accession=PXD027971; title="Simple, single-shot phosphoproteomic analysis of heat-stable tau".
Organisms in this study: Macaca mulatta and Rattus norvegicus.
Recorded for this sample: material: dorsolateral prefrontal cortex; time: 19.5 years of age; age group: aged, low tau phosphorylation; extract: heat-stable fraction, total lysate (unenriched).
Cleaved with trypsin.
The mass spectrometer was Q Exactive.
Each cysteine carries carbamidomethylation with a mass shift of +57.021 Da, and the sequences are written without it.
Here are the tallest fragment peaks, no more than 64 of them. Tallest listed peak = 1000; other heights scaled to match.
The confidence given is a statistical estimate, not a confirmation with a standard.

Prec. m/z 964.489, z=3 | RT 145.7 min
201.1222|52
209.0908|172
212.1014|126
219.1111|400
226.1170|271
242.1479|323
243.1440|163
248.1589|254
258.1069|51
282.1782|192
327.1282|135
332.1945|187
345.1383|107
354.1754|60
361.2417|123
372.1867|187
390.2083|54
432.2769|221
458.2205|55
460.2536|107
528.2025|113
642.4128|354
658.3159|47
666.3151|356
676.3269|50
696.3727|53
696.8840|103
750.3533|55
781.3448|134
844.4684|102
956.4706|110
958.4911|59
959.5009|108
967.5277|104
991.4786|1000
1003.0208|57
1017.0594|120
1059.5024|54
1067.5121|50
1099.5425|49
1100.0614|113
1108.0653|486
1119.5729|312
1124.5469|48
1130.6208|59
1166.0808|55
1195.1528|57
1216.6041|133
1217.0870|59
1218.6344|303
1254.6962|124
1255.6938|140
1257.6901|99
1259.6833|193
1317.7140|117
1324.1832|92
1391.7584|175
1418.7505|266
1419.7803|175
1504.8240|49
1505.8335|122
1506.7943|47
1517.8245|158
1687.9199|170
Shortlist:
- FAIQTDPNSN[Deamidated]DGLVTVVKPIDFETNR, probability 65%
- FAIQTDPNSNDGLVTVVKPIDFETNR via the M+1 peak, probability 30%
A deamidated peptide is hard to tell from a heavier isotope of the unmodified one.
Peak labels for the first candidate: y8 at 991.48, b2 at 219.11, y5 at 666.32, IQ internal at 242.15, y9 at 1119.57, y10 at 1218.63, y12 at 1418.75, b3 at 332.19, y15 at 1687.92, y13 at 1517.82, DPN internal at 327.13, y6 at 781.34, y22 2+ at 1216.60, PN internal at 212.10, y11 at 1317.71, y20-NH3 2+ at 1100.06, y17 2+ at 959.50, b4 at 460.25, QTD internal at 345.14, y15 2+ at 844.47, precursor-H2O 3+ at 958.49, y18 2+ at 1003.02, IQTD internal at 458.22, y21 2+ at 1166.08, y3 at 390.21, VT internal at 201.12, b6 at 676.33, y20-H2O 2+ at 1099.54, b6-H2O at 658.32